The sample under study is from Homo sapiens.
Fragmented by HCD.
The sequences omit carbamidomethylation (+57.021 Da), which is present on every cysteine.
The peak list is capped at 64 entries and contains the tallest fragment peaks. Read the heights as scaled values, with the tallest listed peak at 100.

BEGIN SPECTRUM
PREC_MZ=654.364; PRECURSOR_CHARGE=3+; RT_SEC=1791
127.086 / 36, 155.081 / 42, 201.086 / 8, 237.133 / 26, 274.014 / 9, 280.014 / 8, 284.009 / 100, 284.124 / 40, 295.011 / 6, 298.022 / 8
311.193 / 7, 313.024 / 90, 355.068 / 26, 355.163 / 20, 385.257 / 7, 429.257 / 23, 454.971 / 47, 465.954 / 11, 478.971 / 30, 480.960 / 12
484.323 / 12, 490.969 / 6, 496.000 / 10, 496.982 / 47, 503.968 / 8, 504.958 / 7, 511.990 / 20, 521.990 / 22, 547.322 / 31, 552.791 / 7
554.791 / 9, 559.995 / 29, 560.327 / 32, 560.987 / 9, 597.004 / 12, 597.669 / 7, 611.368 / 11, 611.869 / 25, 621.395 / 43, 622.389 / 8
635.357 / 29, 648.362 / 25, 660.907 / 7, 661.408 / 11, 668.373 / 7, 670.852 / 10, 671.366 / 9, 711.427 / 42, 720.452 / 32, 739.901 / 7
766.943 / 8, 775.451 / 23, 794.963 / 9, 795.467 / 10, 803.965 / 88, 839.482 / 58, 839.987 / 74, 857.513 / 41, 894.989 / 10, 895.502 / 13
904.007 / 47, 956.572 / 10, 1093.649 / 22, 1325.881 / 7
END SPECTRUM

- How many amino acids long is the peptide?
  Peptide length = 18 residues.

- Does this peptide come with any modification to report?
  No, there is none to report.

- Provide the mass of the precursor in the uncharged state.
  With 1.00728 as the proton mass, (m/z − 1.00728) × 3 = 1960.070 Da.

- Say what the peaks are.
  y3 +LPR 385.257 | y4 +V 484.323 | y5++ +H 311.193 | y6 +V 720.452 | y7 +H 857.513 | y7++ 429.257 | y8 +V 956.572 | y9 +H 1093.649 | y9++ 547.322 | y10++ +K 611.368 | y11++ +V 660.907 | y12++ +T 711.427 | y13++ +Q 775.451 | y14++ +G 803.965 | y15++ +A 839.482 | y15+++ 559.995 | y16++ +E 904.007 | y17+++ +P 635.357 | b2 +GP 155.081 | b3 +E 284.124 | b4 +A 355.163 | b11++ 552.791 | b13++ +HV 670.852 | y13-NH3++ 766.943 | y14-H2O++ 794.963 | y14-NH3++ 795.467 | y16-H2O++ 894.989 | y16-NH3++ 895.502 | a2 127.086 | precursor-H2O+++ 648.362 | internal-EA 201.086 | internal-HV 237.133 | y15+++ iso1 560.327 | y11++ iso1 661.408 | y15++ iso1 839.987

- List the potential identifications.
  GPEAGQTVKHVHVHVLPR
Match confidence: 0.99
Not ruled out: none